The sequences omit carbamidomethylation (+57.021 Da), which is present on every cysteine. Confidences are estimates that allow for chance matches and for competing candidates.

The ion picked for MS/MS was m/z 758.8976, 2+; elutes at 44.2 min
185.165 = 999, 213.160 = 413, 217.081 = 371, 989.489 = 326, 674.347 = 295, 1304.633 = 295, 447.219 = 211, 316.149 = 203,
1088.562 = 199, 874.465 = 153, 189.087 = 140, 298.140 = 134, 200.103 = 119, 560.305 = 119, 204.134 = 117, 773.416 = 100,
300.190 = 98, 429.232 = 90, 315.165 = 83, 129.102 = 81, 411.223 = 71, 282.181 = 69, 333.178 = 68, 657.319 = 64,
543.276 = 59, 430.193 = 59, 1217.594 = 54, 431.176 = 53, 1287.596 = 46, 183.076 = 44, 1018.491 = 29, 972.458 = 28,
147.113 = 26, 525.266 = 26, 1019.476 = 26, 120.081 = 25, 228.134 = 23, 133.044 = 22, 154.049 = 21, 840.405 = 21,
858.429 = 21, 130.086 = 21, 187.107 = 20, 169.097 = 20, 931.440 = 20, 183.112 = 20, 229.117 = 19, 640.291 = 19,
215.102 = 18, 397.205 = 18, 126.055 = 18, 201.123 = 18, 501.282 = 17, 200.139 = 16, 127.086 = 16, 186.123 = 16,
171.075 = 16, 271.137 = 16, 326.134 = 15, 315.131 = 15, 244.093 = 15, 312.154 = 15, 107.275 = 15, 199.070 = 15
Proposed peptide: LVSEVDTVNLNEGK
Match probability: 0.99
Mods: none; Chemical formula: C64H109N17O25; Theoretical neutral mass: 1515.7781 Da; Mass error: +1.7 ppm; Explained intensity: 88%; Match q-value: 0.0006; Neutral mass: 1515.781 Da
Fragment assignments: 185.165 -> a2; 213.160 -> b2; 217.081 -> SE internal; 989.489 -> y9; 674.347 -> y6; 1304.633 -> y12; 447.219 -> y4; 316.149 -> y3-17; 1088.562 -> y10; 874.465 -> y8; 189.087 -> SE-28 internal; 560.305 -> y5; 204.134 -> y2; 773.416 -> y7; 300.190 -> b3; 429.232 -> b4; 315.165 -> y3-18; 129.102 -> y1-18; 411.223 -> b4-18; 282.181 -> b3-18; 333.178 -> y3; 657.319 -> y6-17; 543.276 -> y5-17; 430.193 -> y4-17; 1217.594 -> y11; 431.176 -> SEVD internal; 1287.596 -> y12-17; 972.458 -> y9-17; 147.113 -> y1; 228.134 -> NL internal; 130.086 -> y1-17; 187.107 -> y2-17; 183.112 -> TV-18 internal; 229.117 -> EV internal; 215.102 -> VD internal; 201.123 -> TV internal; 200.139 -> NL-28 internal; 186.123 -> y2-18; 244.093 -> NE internal; 199.070 -> SE-18 internal

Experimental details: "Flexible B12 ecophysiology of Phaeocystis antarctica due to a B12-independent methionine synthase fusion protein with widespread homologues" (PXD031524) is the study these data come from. Sample species: Phaeocystis antarctica. The proteins underwent trypsin digestion. The measurements were made on Q Exactive.